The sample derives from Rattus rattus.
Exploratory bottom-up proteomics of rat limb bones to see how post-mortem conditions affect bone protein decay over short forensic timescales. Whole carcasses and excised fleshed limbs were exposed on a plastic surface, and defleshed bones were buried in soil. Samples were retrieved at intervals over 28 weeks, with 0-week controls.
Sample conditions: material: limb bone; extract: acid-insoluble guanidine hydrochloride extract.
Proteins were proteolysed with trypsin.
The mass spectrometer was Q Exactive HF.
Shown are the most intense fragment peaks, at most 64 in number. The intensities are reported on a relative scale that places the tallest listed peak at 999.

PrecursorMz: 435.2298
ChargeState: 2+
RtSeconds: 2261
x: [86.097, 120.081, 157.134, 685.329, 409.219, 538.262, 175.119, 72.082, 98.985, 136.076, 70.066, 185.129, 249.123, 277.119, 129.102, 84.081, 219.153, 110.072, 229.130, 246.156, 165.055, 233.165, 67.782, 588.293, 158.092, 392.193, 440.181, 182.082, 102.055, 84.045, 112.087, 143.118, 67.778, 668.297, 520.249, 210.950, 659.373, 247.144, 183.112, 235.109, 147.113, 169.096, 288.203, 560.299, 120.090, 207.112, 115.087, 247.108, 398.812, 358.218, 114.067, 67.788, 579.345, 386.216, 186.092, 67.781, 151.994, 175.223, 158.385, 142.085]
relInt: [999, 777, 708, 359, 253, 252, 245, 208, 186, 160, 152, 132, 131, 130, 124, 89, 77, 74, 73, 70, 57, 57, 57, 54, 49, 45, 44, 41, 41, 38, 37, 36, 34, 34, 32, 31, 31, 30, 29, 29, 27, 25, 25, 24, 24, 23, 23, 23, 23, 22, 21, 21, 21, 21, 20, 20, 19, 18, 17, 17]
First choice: ALFEYAR
Posterior probability: 0.99
Formula: C41H60N10O11; Theoretical neutral mass: 868.4443 Da; Backbone bonds with an ion: 5 of 6; Measured neutral mass: 868.445 Da; Cleavage: one end was not made by the enzyme; Order not shown by the fragments: A1-L2
Peak labels: {"y1": 175.12, "y2": 246.16, "y3": 409.22, "y4": 538.26, "y5": 685.33, "b2": 185.13, "y1-17": 158.09, "y2-17": 229.13, "y3-17": 392.19, "y4-18": 520.25, "a2": 157.13, "int(YA-28)": 207.11, "int(YA)": 235.11, "int(FE-28)": 249.12, "int(FE)": 277.12, "int(FEY)": 440.18, "imm E-18": 84.05, "imm L/I": 86.10, "imm E": 102.06, "imm R-17": 112.09, "imm F": 120.08, "imm Y": 136.08}